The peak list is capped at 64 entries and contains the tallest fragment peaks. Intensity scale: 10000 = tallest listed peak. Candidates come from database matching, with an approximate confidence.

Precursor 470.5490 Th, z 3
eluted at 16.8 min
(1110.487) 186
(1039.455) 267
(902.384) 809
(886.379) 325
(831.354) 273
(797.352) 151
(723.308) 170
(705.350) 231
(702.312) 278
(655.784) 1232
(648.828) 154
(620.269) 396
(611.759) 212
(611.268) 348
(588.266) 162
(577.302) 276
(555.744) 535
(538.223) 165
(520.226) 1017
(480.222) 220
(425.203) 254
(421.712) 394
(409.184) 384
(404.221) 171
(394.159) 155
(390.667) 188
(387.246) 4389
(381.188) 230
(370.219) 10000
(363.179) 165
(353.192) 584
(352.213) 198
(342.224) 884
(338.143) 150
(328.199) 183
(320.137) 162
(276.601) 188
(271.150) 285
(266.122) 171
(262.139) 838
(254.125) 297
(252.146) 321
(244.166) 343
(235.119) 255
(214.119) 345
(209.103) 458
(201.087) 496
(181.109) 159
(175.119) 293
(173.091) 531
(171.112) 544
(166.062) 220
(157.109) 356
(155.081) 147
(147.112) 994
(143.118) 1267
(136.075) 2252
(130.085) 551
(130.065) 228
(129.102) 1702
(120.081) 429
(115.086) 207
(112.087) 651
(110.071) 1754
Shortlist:
  VAEAHAENYYDK, 0.99
Modified residues: none
Molecular formula: C62H88N16O22
Cleavages seen: 11 of 11
Neutral mass: 1408.625 Da
Stretches of unproven order: none
Peak labels:
(1110.487) 186 (y9)
(1039.455) 267 (y8)
(902.384) 809 (y7)
(886.379) 325 (unassigned)
(831.354) 273 (y6)
(797.352) 151 (unassigned)
(723.308) 170 (unassigned)
(705.350) 231 (unassigned)
(702.312) 278 (y5)
(655.784) 1232 (y11^2+)
(648.828) 154 (unassigned)
(620.269) 396 (y10^2+)
(611.759) 212 (y10-NH3^2+)
(611.268) 348 (y10-H2O^2+)
(588.266) 162 (y4)
(577.302) 276 (unassigned)
(555.744) 535 (y9^2+)
(538.223) 165 (unassigned)
(520.226) 1017 (y8^2+)
(480.222) 220 (unassigned)
(425.203) 254 (y3)
(421.712) 394 (unassigned)
(409.184) 384 (AEAH internal)
(404.221) 171 (unassigned)
(394.159) 155 (unassigned)
(390.667) 188 (unassigned)
(387.246) 4389 (unassigned)
(381.188) 230 (unassigned)
(370.219) 10000 (unassigned)
(363.179) 165 (unassigned)
(353.192) 584 (unassigned)
(352.213) 198 (unassigned)
(342.224) 884 (unassigned)
(338.143) 150 (EAH internal)
(328.199) 183 (unassigned)
(320.137) 162 (EAH-H2O internal)
(276.601) 188 (unassigned)
(271.150) 285 (unassigned)
(266.122) 171 (unassigned)
(262.139) 838 (y2)
(254.125) 297 (unassigned)
(252.146) 321 (unassigned)
(244.166) 343 (unassigned)
(235.119) 255 (unassigned)
(214.119) 345 (unassigned)
(209.103) 458 (unassigned)
(201.087) 496 (unassigned)
(181.109) 159 (unassigned)
(175.119) 293 (unassigned)
(173.091) 531 (unassigned)
(171.112) 544 (b2)
(166.062) 220 (unassigned)
(157.109) 356 (unassigned)
(155.081) 147 (unassigned)
(147.112) 994 (y1)
(143.118) 1267 (a2)
(136.075) 2252 (Y immonium)
(130.085) 551 (y1-NH3)
(130.065) 228 (unassigned)
(129.102) 1702 (y1-H2O)
(120.081) 429 (unassigned)
(115.086) 207 (unassigned)
(112.087) 651 (unassigned)
(110.071) 1754 (H immonium)

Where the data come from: Peptides were produced with trypsin as the protease. Measured on Orbitrap Exploris 480 (HCD).